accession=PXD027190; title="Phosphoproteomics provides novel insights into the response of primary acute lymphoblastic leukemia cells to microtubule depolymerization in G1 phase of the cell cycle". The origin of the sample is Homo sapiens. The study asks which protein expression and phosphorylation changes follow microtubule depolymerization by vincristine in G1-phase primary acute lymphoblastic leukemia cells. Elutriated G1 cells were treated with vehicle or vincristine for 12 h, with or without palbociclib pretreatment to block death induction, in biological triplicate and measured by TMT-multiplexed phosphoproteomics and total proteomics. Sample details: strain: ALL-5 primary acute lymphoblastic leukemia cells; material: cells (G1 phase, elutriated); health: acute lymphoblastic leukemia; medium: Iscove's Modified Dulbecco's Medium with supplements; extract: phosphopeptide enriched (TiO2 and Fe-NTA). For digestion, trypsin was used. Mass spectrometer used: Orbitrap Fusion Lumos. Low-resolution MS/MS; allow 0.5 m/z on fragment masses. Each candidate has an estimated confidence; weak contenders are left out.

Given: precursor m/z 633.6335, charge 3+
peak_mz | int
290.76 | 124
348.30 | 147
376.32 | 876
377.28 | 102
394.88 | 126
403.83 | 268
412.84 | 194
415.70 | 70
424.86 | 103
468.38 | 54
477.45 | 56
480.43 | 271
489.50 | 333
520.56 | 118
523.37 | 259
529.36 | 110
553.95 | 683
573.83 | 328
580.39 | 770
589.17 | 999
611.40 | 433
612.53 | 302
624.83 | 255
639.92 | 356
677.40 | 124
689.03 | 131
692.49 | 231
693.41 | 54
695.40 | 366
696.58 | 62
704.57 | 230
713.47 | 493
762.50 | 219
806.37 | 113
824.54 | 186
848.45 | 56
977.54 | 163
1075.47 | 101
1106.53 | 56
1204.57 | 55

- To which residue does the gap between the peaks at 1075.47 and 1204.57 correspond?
  The gap equals 129.10 and corresponds to glutamate (E), which has a residue mass of 129.04.

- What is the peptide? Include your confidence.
  (+229.16)-YSIVS(+79.97)SEEDGM(+15.99)K(+229.16) (fairly high) / (+229.16)-YSIVSS(+79.97)EEDGM(+15.99)K(+229.16) (very low)
The site of the modification is ambiguous.

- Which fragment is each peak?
  m/z 290.76: y3²⁺
m/z 348.30: y4²⁺
m/z 376.32: y1
m/z 377.28: y1 iso1
m/z 412.84: y5²⁺
m/z 424.86: b6-H3PO4²⁺
m/z 468.38: y6-H2O²⁺
m/z 477.45: y6²⁺
m/z 480.43: b2
m/z 489.50: b7-H3PO4²⁺
m/z 520.56: y7²⁺
m/z 523.37: y2
m/z 529.36: b7-H2O²⁺
m/z 553.95: b8-H3PO4²⁺
m/z 580.39: y3
m/z 611.40: b9-H3PO4²⁺
m/z 639.92: b10-H3PO4²⁺
m/z 677.40: y4-H2O
m/z 689.03: b10²⁺
m/z 692.49: b4
m/z 693.41: b4 iso1
m/z 695.40: y4
m/z 696.58: y4 iso1
m/z 713.47: b11-H3PO4²⁺
m/z 762.50: b11²⁺
m/z 806.37: y5-H2O
m/z 824.54: y5
m/z 848.45: b6-H3PO4
m/z 977.54: b7-H3PO4
m/z 1075.47: b7
m/z 1106.53: b8-H3PO4
m/z 1204.57: b8

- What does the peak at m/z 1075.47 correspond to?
  It is b7 at m/z 1075.47: the first 7 residues (YSIVSSE), charge 1+.

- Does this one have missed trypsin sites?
  No missed sites.

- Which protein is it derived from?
  Inward rectifier potassium channel 2 (KCNJ2, P63252), residues 9 to 20.